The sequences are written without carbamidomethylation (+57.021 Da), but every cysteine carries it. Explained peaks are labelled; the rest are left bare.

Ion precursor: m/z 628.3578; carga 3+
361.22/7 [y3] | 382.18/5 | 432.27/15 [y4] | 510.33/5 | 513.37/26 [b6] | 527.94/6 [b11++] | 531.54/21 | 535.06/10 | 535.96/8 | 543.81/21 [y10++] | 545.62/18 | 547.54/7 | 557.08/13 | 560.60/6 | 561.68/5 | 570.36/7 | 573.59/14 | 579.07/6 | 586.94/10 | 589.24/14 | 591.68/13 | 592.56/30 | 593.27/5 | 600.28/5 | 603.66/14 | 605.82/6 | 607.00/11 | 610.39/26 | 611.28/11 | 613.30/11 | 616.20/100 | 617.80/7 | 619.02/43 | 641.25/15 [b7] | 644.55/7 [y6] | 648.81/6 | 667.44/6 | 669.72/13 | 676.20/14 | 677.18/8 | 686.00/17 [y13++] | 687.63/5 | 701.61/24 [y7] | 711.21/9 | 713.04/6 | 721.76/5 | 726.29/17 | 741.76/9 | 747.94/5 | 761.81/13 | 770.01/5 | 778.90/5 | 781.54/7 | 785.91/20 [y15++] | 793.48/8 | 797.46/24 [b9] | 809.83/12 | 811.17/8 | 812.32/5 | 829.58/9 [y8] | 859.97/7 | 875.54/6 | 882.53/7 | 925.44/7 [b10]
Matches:
#1 AGALSIQGVQEQGVIATIK: 0.99
Calculated monoisotopic mass: 1882.0524 Da
Precursor mass error: -0.4 ppm
Explained intensity: 24%
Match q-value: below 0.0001
Precursor neutral mass: 1882.052 Da
Stretches of unproven order: A1-L4, S5-I6, G8-V9, V14-I15, T17-K19

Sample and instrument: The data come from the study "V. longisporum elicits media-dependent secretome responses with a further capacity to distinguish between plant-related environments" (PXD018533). The sample was sourced from Verticillium longisporum. Sample details: strain: Vl43; material: culture supernatant (exoproteome); medium: simulated xylem medium; time: 4 days in test medium after 4 days pre-culture. Peptides were produced with trypsin as the protease. Spectra were acquired by CID fragmentation; the instrument was LTQ Orbitrap Velos. Expect fragment mass errors of up to 0.5 m/z.